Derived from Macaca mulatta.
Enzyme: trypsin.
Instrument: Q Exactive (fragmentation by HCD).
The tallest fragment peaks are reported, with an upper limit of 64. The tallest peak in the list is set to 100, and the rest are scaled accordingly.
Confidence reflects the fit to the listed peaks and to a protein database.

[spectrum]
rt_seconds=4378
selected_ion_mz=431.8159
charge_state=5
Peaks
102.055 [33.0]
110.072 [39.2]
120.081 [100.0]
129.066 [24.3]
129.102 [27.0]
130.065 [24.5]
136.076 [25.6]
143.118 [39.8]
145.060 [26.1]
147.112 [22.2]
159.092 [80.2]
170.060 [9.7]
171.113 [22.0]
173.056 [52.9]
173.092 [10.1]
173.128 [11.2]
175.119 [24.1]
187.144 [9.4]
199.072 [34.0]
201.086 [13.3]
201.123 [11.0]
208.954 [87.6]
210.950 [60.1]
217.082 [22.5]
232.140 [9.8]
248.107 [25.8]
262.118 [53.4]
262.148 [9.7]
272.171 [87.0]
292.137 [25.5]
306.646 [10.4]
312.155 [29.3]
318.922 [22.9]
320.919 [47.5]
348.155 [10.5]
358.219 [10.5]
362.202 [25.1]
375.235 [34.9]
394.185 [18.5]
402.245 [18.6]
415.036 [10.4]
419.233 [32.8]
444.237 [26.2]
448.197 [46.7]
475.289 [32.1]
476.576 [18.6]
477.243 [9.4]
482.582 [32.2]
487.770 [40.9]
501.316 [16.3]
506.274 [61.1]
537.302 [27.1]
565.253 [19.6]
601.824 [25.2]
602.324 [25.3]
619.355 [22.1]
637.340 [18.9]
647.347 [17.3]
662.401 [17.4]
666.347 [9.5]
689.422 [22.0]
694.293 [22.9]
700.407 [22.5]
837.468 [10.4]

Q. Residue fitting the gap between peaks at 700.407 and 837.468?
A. The interval measures 137.061 and matches histidine (H), residue mass 137.059.

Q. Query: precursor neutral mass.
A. (m/z − 1.00728) × 5 = 2154.043 Da.

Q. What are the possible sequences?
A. FNWYVDGAEVHHAQTKPR
Match confidence: 95%
Other contenders: FNWYVNGAEVHHAQTKPR isolated at M+1, 5%
More than one peptide fits the precursor and some of the fragments.

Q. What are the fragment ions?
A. imm(E) (102.055); imm(H) (110.072); imm(F) (120.081); imm(Y) (136.076); imm(W) (159.092); y1 (175.119); b2 (262.118); y2 (272.171); y7 2+ (419.233); y12 3+ (444.237); b3 (448.197); y13 3+ (482.582); y8 2+ (487.770); y4 (501.316); y9 2+ (537.302); y10 2+ (601.824); y10 2+ isotope (602.324); y11 2+ (637.340); y6 (700.407); y7 (837.468)

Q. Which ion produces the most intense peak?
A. m/z 120.081 is labelled imm(F), which refers to the immonium ion of phenylalanine.

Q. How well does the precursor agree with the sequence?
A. The theoretical value, m/z 431.8152, yields a relative error of +1.7 ppm.

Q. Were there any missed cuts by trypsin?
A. It has none.